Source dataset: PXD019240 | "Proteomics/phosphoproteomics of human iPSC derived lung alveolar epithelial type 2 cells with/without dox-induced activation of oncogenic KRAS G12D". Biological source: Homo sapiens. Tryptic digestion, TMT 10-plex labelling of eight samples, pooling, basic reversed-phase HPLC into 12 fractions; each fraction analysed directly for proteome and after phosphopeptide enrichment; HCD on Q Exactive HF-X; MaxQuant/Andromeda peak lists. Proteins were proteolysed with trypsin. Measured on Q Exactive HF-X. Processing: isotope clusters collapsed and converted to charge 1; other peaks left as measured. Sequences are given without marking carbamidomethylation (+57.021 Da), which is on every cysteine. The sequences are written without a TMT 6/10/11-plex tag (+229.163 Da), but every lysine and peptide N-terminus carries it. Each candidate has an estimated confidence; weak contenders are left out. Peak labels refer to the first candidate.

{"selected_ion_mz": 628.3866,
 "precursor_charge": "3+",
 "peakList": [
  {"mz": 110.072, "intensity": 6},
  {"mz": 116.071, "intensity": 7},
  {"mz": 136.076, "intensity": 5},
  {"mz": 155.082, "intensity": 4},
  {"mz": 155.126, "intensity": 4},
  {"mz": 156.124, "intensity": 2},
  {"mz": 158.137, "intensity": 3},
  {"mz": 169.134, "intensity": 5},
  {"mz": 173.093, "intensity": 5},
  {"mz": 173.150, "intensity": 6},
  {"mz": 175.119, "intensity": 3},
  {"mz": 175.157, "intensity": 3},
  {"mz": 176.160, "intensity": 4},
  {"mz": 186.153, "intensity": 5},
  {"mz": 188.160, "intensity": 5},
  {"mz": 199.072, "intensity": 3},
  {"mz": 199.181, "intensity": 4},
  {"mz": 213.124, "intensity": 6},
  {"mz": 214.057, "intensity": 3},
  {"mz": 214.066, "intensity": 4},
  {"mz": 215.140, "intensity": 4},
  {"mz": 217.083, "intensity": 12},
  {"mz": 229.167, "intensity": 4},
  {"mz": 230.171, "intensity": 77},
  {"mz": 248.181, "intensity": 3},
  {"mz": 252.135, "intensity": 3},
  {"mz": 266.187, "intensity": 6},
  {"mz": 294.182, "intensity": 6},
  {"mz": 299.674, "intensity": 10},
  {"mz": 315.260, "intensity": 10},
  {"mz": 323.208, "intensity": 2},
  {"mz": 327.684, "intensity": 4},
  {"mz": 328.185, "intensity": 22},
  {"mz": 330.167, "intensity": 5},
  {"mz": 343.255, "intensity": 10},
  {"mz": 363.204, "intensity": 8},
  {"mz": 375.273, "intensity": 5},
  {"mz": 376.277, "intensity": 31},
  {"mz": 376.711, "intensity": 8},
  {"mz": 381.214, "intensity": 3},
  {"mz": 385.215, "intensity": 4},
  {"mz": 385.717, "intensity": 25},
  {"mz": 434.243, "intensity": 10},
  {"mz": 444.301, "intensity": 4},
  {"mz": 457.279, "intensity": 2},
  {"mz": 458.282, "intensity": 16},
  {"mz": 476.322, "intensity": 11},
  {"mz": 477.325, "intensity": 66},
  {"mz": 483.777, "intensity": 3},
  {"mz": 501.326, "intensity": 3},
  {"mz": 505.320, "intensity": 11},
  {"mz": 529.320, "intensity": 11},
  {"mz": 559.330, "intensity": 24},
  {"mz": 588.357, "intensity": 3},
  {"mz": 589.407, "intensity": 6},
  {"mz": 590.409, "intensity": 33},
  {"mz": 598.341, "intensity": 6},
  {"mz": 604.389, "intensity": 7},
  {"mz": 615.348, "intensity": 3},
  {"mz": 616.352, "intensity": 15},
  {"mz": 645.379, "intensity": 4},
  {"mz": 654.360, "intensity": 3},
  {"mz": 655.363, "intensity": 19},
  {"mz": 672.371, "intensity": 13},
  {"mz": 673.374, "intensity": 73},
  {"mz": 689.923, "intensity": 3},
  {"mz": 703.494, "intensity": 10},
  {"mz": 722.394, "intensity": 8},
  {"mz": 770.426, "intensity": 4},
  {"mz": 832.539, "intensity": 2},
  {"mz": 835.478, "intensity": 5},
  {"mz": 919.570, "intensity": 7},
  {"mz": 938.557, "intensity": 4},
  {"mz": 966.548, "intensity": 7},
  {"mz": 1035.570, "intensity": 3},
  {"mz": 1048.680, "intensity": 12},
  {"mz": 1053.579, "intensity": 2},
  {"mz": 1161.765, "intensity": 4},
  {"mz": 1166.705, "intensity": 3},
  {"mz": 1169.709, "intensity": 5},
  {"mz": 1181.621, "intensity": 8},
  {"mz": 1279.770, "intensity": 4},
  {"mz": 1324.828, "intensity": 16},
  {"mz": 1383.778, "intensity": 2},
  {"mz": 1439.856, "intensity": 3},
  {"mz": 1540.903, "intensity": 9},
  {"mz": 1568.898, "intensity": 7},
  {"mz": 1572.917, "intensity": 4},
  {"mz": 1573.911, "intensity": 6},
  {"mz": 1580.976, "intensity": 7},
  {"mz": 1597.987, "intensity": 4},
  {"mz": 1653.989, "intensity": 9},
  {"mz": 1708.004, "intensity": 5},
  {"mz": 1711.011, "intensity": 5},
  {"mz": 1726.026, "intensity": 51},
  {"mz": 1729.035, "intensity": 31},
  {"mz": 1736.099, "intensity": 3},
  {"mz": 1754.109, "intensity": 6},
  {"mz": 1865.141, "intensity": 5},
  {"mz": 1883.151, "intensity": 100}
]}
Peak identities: {"1883.151": "precursor", "230.171": "tag ion", "559.330": "b3", "1324.828": "y7", "1048.680": "y5", "505.320": "y2", "315.260": "a1", "343.255": "b1", "1540.903": "y9", "722.394": "b4", "604.389": "y3", "294.182": "y3-NH3²⁺", "136.076": "Y immonium", "835.478": "b5", "1279.770": "b7", "1161.765": "y6", "444.301": "b2", "1439.856": "y8", "689.923": "b8²⁺", "1736.099": "b9"}
Candidate peptides: {"LTDYISKVKE": "90%"}
Modifications: only the fixed ones; Formula: C78[13C]12H150N15[15N]3O24; Mass error: -0.2 ppm; Intensity explained: 30%; Backbone bonds with an ion: 8 of 9; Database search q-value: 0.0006; Protein match: PRA1 family protein 3 (ARL6IP5, O75915); Protein positions: 179-188; Species: Homo sapiens